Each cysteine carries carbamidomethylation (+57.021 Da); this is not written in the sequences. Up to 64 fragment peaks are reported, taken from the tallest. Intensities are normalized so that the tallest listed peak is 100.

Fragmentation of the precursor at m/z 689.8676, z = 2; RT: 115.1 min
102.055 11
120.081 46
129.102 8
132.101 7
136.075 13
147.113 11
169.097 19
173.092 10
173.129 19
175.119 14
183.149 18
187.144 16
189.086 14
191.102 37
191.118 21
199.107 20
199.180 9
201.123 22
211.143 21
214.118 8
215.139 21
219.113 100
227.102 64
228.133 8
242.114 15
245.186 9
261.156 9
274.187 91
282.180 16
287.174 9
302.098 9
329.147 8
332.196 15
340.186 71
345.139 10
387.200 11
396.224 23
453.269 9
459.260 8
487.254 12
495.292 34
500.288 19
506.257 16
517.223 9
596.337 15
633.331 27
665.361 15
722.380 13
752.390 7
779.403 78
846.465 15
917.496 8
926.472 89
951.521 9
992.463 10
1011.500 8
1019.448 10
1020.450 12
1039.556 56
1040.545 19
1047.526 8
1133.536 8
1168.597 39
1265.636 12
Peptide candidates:
- IPELFGGYIDVR: 90%
PTMs: none; Mass error: -6.2 ppm; Bonds covered: 9 of 11; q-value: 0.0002; Order taken from the database: Y8-D10
Fragment annotation:
ion	m/z
y2	274.187
y8	926.472
y7	779.403
b3	340.186
PE internal	227.102
y9	1039.556
imm. F	120.081
y10	1168.597
y11(2+)	633.331
b2	211.143
PE-CO internal	199.107
a2	183.149
y5	665.361
y1	175.119
imm. Y	136.075
y6	722.380
PELF internal	487.254
imm. E	102.055
b4	453.269

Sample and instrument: Digested with trypsin. The technique used to fragment the peptides was HCD.